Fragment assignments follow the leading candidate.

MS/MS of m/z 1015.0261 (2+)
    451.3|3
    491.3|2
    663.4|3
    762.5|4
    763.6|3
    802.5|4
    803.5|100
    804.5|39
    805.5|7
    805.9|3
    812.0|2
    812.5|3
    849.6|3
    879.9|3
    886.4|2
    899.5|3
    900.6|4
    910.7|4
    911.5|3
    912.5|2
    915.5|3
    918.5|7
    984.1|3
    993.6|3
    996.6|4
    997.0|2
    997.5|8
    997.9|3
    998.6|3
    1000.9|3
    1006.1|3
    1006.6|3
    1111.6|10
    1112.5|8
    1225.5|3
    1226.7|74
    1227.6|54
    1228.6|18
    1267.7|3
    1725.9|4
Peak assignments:
m/z 451.3: y1
m/z 803.5: y5
m/z 918.5: y6
m/z 1267.7: y9
m/z 491.3: b2
m/z 663.4: b4
m/z 762.5: b5
m/z 849.6: b6
m/z 996.6: b7
m/z 1111.6: b8
m/z 1226.7: b9
m/z 900.6: y6-H2O
m/z 1006.1: precursor-H2O++
m/z 763.6: b5 isotope
m/z 804.5: y5 isotope
m/z 1112.5: b8 isotope
m/z 1227.6: b9 isotope
Call: [+304.2054]-GEATVSFDDPPSAK[+304.2054] (0.99)
PTMs: an iTRAQ 8-plex tag on the N-terminus and an iTRAQ 8-plex tag on K14 | Chemical formula: C75[13C]14H141N21[15N]2O30 | Calculated mass: 2028.0625 Da | Precursor error: -12.2 ppm | Neutral mass: 2028.038 Da | Order not shown by the fragments: G1-E2, A3-T4, P10-A13

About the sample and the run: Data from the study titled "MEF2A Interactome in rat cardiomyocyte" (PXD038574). The sample analysed here came from Rattus norvegicus. Anti-Flag magnetic bead IP, acidic elution, trypsin digestion, iTRAQ 6-plex labelling, pooled, C18 desalting and high-pH reversed-phase fractionation; nano-LC C18 on Orbitrap Fusion with SPS-MS3 quantification. Sample conditions: strain: Sprague Dawley; material: primary neonatal cardiomyocytes; treatment: anti-Flag immunoprecipitation; medium: DMEM/F12 with 10% fetal bovine serum; mixed conditions: 3 Flag-MEF2A transfected and 3 non-transfected control IPs. Digestion enzyme: trypsin. Run on Orbitrap Fusion, fragmented with CID. MS2 resolution: low (0.5 m/z tolerance).